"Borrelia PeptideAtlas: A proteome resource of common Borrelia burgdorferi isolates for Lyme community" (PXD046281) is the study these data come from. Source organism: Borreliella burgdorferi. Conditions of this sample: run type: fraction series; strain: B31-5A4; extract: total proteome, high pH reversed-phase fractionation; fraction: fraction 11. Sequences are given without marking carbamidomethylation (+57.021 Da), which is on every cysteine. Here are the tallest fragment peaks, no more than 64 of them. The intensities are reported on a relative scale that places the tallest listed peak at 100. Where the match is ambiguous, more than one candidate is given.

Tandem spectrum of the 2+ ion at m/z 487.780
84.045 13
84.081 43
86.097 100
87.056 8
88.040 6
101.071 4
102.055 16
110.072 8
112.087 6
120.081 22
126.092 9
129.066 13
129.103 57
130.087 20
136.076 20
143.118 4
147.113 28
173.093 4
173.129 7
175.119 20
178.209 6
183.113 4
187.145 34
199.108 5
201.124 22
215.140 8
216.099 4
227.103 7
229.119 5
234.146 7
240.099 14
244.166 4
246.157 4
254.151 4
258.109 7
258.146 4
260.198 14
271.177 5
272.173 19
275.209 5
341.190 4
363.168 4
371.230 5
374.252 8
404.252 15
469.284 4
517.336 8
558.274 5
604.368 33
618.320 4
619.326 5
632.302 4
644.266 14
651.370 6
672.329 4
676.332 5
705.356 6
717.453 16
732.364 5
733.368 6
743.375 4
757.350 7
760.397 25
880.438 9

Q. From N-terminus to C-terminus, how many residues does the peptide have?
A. The peptide has 8 residues.

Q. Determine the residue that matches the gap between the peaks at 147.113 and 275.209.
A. The distance between the peaks is 128.096, which fits the residue mass of lysine (K), 128.095.

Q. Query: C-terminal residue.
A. Lysine, symbol K.

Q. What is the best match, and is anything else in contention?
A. (+42.01)-TNSILEKK
Certainty: confident

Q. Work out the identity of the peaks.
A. 147.113 = y1, 275.209 = y2, 404.252 = y3, 517.336 = y4, 717.453 = y6, 258.109 = b2, 129.103 = y1-H2O, 130.087 = y1-NH3, 240.099 = b2-H2O, 371.230 = int. LEK, 84.045 = imm. E-H2O, 84.081 = imm. K-NH3, 86.097 = imm. L/I, 87.056 = imm. N, 102.055 = imm. E

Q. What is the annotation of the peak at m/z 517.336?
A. m/z 517.336: y4, the last 4 residues (LEKK), charge 1+.